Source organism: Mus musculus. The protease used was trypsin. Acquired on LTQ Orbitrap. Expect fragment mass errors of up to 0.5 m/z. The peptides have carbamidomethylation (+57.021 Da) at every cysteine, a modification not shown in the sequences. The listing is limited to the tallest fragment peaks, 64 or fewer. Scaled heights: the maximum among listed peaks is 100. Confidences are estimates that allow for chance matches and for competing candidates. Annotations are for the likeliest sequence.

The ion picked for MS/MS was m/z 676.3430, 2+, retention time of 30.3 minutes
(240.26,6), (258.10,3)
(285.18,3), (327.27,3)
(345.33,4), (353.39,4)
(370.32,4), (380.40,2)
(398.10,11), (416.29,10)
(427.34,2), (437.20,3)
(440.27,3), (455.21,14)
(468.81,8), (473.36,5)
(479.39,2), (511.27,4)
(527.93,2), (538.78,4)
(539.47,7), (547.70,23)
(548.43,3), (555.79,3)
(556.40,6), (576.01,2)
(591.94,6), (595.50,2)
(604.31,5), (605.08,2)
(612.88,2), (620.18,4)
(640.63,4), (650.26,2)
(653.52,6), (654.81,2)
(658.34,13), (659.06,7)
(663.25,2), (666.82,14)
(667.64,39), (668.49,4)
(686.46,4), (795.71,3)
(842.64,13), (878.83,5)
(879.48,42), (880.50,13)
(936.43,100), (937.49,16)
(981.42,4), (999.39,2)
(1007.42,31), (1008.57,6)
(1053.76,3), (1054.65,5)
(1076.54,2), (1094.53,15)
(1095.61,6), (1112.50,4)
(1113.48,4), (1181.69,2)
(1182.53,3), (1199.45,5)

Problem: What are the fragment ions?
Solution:
353.39,y(3)
539.47,y(5)
653.52,y(6)
879.48,y(8)
936.43,y(9)
1007.42,y(10)
547.70,y(11) 2+
258.10,b(3)
345.33,b(4)
416.29,b(5)
473.36,b(6)
999.39,b(11)
1112.50,b(12)
1076.54,y(11)-H2O
327.27,b(4)-H2O
398.10,b(5)-H2O
455.21,b(6)-H2O
981.42,b(11)-H2O
1181.69,b(13)-H2O
1182.53,b(13)-NH3
1094.53,y(11) or b(12)-H2O
667.64,precursor-H2O 2+
880.50,y(8) M+1
937.49,y(9) M+1
1008.57,y(10) M+1

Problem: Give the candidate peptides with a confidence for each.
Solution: SGLSAGPENGELSK(+6)
Certainty: 0.99
Alternatives: none found